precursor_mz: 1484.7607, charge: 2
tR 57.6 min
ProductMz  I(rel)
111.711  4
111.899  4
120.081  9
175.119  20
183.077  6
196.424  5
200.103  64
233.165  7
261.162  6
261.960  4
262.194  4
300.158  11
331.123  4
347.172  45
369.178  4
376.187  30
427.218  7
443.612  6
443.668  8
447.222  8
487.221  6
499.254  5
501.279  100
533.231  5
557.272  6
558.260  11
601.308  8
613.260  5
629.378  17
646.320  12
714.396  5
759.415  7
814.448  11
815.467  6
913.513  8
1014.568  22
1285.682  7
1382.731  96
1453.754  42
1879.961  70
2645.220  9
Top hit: AQFLDALNDTPSLEAPAAETVNAKPSAAR (confidence 99%)
Modified residues: none | Elemental formula: C128H206N36O45 | Precursor error: +4.4 ppm | Explained intensity: 87% | Bond coverage: 14 of 28 | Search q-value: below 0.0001 | From protein: Cytoplasmic filament protein A (HMPREF9195_01618, A0AA87TEN0) | Measured neutral mass: 2967.507 Da
What each peak is:
ion	m/z
F immonium	120.081
y1	175.119
b2-NH3	183.077
b2	200.103
int(FL-CO)	233.165
int(FL)	261.162
int(NDT)	331.123
b3	347.172
int(EAPA)	369.178
int(FLD)	376.187
int(PSLE)	427.218
int(FLDA)	447.222
y5	501.279
b5-H2O	557.272
b5-NH3	558.260
y6	629.378
b6	646.320
b7	759.415
y8	814.448
y9	913.513
y10	1014.568
y13	1285.682
y14	1382.731
y15	1453.754
y19	1879.961

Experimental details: Conditions of this sample: material: cell pellet. For digestion, trypsin was used. The instrument in this experiment was Q Exactive.